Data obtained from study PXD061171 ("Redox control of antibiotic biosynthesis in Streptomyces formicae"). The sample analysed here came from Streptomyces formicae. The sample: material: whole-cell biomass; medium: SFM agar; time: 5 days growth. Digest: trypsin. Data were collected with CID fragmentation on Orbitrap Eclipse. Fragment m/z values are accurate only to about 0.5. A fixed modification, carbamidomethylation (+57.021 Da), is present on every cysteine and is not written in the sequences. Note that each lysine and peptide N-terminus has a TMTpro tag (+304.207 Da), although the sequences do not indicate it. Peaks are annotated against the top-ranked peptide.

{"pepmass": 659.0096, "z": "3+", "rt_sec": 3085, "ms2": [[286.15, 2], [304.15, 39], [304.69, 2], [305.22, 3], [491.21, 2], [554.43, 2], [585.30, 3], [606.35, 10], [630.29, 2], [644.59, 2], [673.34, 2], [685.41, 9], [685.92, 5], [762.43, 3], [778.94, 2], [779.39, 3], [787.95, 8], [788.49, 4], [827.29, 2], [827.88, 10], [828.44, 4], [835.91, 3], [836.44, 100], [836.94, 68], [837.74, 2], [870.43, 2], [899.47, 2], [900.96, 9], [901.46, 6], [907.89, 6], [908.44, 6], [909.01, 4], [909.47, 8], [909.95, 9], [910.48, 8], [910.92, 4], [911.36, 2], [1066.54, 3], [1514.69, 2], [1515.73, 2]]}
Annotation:
836.44	b(13) 2+
304.15	y(2)
827.88	b(13)-H2O 2+ or b(13)-NH3 2+
606.35	b(3)
685.41	y(12) 2+
900.96	b(14) 2+
762.43	b(5)
286.15	y(2)-H2O
870.43	y(7)-NH3
491.21	b(2)
778.94	b(12) 2+
673.34	b(10) 2+
630.29	y(5)
Peptide: GEDGVLNVTRPNDER
Estimated confidence: very high, 99%
Other contenders: nothing close
Error: -1.1 ppm
Matched intensity: 53%
Cleavages seen: 7 of 14
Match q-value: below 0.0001
Protein: Large ribosomal subunit protein uL6 (rplF, A0ABY3WJQ5)
Location: 46-60
Organism: Streptomyces formicae
Order taken from the database: G1-E2, G4-V5, L6-R10, P11-N12